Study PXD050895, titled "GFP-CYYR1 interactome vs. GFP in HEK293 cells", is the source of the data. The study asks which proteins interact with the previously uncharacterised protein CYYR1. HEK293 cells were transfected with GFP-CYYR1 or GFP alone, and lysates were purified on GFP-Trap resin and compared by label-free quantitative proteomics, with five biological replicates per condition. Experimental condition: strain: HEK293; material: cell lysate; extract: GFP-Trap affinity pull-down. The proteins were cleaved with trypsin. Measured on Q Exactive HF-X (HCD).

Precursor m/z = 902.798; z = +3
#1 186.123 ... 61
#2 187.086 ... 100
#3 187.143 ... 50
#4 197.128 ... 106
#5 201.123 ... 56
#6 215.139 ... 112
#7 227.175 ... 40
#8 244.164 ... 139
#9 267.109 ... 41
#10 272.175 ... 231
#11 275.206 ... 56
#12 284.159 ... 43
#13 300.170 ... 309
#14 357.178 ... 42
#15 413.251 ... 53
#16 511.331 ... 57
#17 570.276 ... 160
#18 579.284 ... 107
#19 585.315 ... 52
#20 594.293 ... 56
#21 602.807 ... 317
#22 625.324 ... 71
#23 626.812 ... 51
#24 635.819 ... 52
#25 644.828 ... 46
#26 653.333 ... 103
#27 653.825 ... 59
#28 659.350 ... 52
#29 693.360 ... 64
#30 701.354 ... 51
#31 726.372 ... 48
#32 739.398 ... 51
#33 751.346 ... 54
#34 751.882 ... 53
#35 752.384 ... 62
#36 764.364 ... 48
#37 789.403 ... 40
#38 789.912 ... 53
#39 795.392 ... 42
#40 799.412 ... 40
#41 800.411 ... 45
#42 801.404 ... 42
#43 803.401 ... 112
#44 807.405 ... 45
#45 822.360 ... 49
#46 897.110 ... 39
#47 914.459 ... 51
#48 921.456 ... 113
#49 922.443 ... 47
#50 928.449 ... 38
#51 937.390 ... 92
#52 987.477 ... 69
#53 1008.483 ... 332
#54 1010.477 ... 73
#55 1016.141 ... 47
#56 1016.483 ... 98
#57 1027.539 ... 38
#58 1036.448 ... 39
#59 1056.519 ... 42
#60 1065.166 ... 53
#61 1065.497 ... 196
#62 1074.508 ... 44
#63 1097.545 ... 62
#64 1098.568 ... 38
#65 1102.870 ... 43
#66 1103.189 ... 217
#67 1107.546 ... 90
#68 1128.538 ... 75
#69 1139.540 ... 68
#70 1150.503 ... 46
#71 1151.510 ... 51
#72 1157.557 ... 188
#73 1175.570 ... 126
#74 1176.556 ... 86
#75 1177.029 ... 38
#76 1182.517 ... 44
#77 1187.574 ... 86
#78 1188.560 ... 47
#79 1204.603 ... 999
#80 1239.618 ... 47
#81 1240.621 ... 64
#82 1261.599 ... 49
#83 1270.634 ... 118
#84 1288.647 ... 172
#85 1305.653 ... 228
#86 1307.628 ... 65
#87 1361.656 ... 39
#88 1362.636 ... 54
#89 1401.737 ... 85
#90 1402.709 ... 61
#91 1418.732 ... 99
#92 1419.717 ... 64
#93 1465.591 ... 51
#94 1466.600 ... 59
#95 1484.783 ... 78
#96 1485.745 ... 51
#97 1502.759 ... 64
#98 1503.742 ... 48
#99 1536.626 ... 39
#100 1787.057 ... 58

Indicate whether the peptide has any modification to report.
No reportable modification.

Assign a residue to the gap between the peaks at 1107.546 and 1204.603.
The difference is 97.057, which corresponds to proline (P), residue mass 97.053.

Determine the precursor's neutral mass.
2705.372 Da, the result of (m/z minus 1.00728) times 3.

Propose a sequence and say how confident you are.
SSTVLHTFNSTILTPVSNNNSGFLR [firm, 99%]

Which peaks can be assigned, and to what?
- 187.14: internal-TI-CO
- 197.13: internal-PV
- 201.12: internal-TV
- 215.14: internal-TI
- 227.18: internal-IL
- 284.16: internal-PVS
- 357.18: b4-H2O
- 579.28: b11-H2O^2
- 594.29: y11-NH3^2
- 602.81: y11^2
- 625.32: b6
- 635.82: b12-H2O^2
- 644.83: b12^2
- 653.33: y12^2
- 693.36: y6
- 701.35: y13-NH3^2
- 726.37: b7
- 751.88: b14^2
- 752.38: b14^2+i
- 789.40: y7-H2O
- 800.41: b15^2
- 807.41: y7
- 897.11: prec-NH3^3
- 921.46: y8
- 987.48: b9
- 1008.48: y9
- 1056.52: b10-H2O
- 1074.51: b10
- 1107.55: y10
- 1157.56: b11-H2O
- 1175.57: b11
- 1187.57: y11-NH3
- 1204.60: y11
- 1270.63: b12-H2O
- 1288.65: b12
- 1305.65: y12
- 1401.74: b13
- 1418.73: y13
- 1484.78: b14-H2O
- 1485.75: b14-NH3
- 1502.76: b14
Likely also present: LKEVDDVLGGAAAWENVDSTAESCPK (3+), giving y2 244.16, b7 799.41, y8 822.36, y9 937.39, y11 1150.50